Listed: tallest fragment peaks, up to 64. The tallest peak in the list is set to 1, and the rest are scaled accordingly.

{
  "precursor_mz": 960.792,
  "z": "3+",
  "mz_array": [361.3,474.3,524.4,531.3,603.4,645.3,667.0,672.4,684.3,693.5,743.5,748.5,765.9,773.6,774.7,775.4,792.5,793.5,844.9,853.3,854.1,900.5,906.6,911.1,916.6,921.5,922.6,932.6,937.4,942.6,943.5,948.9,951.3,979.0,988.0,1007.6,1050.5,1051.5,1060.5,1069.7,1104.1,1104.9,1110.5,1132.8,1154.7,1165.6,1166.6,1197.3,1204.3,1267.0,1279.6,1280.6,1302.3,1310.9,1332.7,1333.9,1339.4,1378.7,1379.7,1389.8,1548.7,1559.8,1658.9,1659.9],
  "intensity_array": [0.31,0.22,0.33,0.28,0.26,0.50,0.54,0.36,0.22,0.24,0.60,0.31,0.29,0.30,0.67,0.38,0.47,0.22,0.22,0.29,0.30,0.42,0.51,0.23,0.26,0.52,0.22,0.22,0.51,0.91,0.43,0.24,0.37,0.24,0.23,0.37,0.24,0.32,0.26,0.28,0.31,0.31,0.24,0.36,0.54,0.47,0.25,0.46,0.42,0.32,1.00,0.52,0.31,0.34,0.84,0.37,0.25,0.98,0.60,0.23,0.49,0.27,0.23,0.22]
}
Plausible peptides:
1) N[Deamidated]C[Carbamidomethyl]VIWGNHSSTQYPDLTYAVVNVGGK | 0.90
Modifications: deamidation on N1 and carbamidomethylation on C2 | Formula: C127H190N34O41S | Bonds covered: 12 of 25 | Source protein: Malate dehydrogenase (CGI_10015642, K1PU26) | Protein positions: 178-203 | Taxon: Magallana gigas
Annotated peaks: 474.3 y5 | 667.0 y13++ | 672.4 y7 | 693.5 b12++ | 743.5 y8 | 748.5 y14++ | 765.9 b13-H2O++ | 774.7 b13++ | 854.1 y16-H2O++ | 906.6 y9 | 937.4 b16++ | 979.0 b17-H2O++ | 988.0 b17++ | 1007.6 y10 | 1051.5 b9-H2O | 1060.5 b18-H2O++ | 1069.7 b18++ | 1104.1 y21++ | 1104.9 b19++ | 1154.7 b20++ | 1197.3 y22++ | 1204.3 b21++ | 1310.9 b23++ | 1332.7 y13 | 1333.9 y13 isotope | 1339.4 b24++ | 1548.7 b13

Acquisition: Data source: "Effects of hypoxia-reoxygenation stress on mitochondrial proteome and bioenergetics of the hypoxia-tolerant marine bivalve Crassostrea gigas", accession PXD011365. Organism of origin: Magallana gigas. Experimental condition: material: gill mitochondria; extract: phosphoprotein-enriched mitochondrial proteins. The proteins were cleaved with trypsin. Low-resolution MS/MS; allow 0.5 m/z on fragment masses.